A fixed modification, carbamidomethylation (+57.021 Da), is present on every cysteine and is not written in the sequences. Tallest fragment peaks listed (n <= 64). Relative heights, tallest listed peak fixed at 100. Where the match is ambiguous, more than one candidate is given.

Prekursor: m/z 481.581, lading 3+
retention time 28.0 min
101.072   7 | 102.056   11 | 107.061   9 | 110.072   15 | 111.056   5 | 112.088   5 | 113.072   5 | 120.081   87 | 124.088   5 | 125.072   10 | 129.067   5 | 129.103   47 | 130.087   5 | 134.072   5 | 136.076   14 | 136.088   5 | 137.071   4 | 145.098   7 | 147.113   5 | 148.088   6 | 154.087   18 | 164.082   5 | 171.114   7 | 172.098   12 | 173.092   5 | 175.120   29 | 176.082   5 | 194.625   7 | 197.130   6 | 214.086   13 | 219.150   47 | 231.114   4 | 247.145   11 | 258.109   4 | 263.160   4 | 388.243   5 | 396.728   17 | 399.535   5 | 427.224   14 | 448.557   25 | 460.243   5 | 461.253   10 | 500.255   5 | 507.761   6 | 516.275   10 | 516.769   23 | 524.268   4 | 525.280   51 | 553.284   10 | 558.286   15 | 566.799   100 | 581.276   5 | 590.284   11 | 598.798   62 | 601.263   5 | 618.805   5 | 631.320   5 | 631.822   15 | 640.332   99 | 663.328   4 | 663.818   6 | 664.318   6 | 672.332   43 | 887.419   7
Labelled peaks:
y1+: 175.120
y3+: 388.243
y3++: 194.625
y6++: 396.728
y7++: 461.253
y8++: 525.280
y9++: 598.798
y9+++: 399.535
y10++: 672.332
y10+++: 448.557
b2+: 247.145
y4-NH3+: 500.255
y8-H2O++: 516.275
y8-NH3++: 516.769
y9-CH4SO++: 566.799
y9-NH3++: 590.284
y10-CH4SO++: 640.332
y10-H2O++: 663.328
y10-NH3++: 663.818
a2+: 219.150
internal QE: 258.109
immonium Q: 101.072
immonium E: 102.056
immonium R-NH3: 112.088
immonium F: 120.081
y10-NH3++ 13C: 664.318
Proposed sequence: VFM[Oxidation]QEFKEGRR
Probability: 0.99
PTMs: oxidation on M3
Chemical formula: C63H99N19O18S
Theoretical neutral mass: 1441.7136 Da
Bonds covered: 7 of 10
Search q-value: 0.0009
Observed mass: 1441.721 Da

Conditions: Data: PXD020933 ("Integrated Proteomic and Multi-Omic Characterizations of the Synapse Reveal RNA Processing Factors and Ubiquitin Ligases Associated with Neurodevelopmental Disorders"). The study covers Homo sapiens and Mus musculus. Experimental condition: material: cortex; genotype: wild type; treatment: immunoprecipitation with anti-CUL3; time: adult; extract: immunoprecipitate. Protease used: trypsin. Instrument: Q Exactive (fragmentation by HCD).